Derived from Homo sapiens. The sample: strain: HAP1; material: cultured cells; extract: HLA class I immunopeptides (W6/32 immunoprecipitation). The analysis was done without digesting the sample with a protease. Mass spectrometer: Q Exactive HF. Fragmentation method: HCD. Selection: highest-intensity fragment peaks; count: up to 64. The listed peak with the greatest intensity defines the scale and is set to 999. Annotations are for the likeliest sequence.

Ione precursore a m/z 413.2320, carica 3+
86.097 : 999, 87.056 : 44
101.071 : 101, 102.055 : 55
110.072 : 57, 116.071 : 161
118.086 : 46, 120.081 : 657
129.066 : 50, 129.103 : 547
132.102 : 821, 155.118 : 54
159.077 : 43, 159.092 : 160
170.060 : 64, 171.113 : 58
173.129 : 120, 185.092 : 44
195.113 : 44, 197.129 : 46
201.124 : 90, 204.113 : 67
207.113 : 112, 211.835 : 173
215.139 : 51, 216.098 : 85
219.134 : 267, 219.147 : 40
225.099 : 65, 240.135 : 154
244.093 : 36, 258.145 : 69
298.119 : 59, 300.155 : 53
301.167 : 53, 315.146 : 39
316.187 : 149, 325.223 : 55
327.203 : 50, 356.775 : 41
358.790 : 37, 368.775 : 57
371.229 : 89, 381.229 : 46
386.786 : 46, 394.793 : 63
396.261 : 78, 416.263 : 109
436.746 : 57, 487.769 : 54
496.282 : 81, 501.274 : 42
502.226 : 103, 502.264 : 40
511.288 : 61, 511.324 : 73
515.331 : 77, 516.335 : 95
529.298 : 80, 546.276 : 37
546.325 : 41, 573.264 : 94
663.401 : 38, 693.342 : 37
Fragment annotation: 86.097: immonium L/I, 101.071: immonium Q, 102.055: immonium E, 120.081: immonium F, 132.102: y1+, 159.077: internal-GT, 171.113: internal-IG, 201.124: y2-H2O+, 216.098: internal-QS, 219.134: y2+, 240.135: b2-H2O+, 258.145: b2+, 300.155: internal-EIG, 371.229: b3+, 436.746: b8++, 501.274: b9-H2O++, 511.288: b5-H2O+, 529.298: b5+
Ranked matches:
  KEIGTKQSFSL, 0.99
Mods: none | Elemental formula: C55H92N14O18 | Error: +2.2 ppm | Explained intensity: 51% | Measured neutral mass: 1236.674 Da